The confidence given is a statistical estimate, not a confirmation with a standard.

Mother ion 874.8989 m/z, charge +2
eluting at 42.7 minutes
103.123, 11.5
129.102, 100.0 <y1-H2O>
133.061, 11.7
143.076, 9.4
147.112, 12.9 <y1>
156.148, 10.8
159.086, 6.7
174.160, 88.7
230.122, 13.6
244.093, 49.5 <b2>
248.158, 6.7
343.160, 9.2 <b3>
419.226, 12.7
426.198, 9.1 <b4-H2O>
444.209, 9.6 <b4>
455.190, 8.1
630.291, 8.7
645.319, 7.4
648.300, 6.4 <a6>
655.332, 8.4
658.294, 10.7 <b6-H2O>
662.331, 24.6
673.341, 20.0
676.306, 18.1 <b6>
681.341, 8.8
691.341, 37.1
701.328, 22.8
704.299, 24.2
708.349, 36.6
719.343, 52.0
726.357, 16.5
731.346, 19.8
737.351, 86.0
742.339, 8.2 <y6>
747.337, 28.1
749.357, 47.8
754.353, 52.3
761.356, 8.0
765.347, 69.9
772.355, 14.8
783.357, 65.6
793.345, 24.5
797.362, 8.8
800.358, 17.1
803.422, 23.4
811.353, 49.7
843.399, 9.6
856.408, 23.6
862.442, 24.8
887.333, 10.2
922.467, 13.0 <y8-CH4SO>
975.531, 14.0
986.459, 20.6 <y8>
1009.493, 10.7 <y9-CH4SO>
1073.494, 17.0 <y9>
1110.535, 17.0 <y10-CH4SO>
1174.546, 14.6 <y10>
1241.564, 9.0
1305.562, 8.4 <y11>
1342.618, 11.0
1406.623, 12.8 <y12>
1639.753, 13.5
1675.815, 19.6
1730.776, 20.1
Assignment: DQVTMTSPFM(+15.99)DAYVK - high, 90%
Modified residues: oxidation on M10; Chemical formula: C76H117N17O26S2; Precursor error: +2.0 ppm; Matched intensity: 24%; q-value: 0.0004; Stretches of unproven order: D1-Q2, P8-F9, M10-V14

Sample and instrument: Protein cleavage by trypsin.